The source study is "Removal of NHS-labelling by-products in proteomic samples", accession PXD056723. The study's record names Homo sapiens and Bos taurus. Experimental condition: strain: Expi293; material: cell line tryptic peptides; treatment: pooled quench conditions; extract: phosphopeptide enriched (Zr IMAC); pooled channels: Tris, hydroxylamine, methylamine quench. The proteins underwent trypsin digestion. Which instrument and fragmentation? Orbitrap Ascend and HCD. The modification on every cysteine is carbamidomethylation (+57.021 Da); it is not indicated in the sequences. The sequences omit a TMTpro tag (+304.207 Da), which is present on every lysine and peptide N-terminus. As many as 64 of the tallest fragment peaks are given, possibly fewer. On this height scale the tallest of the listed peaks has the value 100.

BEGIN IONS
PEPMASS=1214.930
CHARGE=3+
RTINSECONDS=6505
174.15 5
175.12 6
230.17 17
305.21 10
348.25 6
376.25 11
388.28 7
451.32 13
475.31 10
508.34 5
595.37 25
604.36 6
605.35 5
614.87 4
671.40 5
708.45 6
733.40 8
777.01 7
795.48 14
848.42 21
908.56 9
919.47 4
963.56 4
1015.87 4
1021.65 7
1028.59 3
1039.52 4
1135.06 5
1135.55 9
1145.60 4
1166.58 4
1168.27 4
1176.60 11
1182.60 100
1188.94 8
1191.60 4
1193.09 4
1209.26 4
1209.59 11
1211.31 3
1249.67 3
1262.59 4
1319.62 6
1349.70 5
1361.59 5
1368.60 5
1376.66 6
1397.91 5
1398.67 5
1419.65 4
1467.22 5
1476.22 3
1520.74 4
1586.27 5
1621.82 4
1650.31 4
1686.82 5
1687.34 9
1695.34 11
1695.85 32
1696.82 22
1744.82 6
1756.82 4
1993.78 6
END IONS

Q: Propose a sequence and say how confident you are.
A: AVEEDAES(ph)EDEEEEDVKLLSISGK [99%]

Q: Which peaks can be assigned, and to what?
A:
whole tag 305.21
a1 348.25
b1 376.25
y1 451.32
b2 475.31
y2 508.34
y3 595.37
b3 604.36
y4 708.45
b4 733.40
y9++ 777.01
y5 795.48
b5 848.42
y6 908.56
b6 919.47
y12++ 963.56
y7 1021.65
p-NH3+++ 1209.26
p-NH3+++ isotope 1209.59
b10-H3PO4 1361.59